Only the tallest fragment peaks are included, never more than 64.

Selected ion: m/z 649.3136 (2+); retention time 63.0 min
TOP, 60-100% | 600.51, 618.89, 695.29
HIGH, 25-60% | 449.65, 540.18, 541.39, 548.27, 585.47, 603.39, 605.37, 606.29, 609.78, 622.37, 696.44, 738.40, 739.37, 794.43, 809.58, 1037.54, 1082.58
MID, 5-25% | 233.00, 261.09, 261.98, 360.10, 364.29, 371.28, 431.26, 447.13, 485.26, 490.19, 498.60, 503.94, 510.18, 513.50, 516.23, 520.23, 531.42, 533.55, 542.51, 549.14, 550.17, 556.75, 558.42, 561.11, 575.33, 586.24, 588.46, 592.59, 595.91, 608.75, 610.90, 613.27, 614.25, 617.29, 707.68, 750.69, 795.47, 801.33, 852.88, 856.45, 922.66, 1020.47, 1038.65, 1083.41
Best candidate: FLDQVM(+15.99)TSGQR
Reliability: 0.99
Modifications: oxidation on M6; Molecular formula: C54H88N16O19S; Precursor mass error: -0.5 ppm; Matched intensity: 27%; Backbone bonds with an ion: 6 of 10; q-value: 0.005; Observed mass: 1296.613 Da
Matched peaks:
360.10 → y3 +GQR
447.13 → y4 +S
548.27 → y5 +T
695.29 → y6 +M(+15.99)
794.43 → y7 +V
1037.54 → y9 +DQ
261.09 → b2 +FL
603.39 → b5 +DQV
1020.47 → y9-NH3
549.14 → y5 isotope
696.44 → y6 isotope
795.47 → y7 isotope
1038.65 → y9 isotope

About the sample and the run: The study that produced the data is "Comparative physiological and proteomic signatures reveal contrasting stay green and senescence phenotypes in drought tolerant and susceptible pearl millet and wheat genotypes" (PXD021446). Species in the dataset: Triticum aestivum and [Pennisetum] glaucum subsp. monodii. Conditions of this sample: extract: total protein, SDS-PAGE pre-fractionated, in-gel tryptic digest. For digestion, trypsin was used. Instrument used: LTQ Orbitrap Elite. Fragmentation used: CID. Low-resolution MS/MS; allow 0.5 m/z on fragment masses.